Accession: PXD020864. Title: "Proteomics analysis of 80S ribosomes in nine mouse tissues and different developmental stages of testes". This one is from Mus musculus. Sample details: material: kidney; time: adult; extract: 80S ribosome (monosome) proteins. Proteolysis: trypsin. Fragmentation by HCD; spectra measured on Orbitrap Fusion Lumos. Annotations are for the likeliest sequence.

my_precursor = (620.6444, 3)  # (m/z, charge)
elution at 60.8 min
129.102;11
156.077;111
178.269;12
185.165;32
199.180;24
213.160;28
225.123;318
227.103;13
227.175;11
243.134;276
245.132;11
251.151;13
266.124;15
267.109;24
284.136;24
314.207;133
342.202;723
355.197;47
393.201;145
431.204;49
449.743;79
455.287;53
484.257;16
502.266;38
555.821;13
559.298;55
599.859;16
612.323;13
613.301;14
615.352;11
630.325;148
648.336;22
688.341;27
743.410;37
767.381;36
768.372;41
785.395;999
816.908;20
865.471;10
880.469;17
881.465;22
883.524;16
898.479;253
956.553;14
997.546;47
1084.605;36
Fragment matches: 251.151 b2, 484.257 y8-H2O²⁺
Putative IDs:
1. IHQYFADLC(cam)SHLLSR (0.60)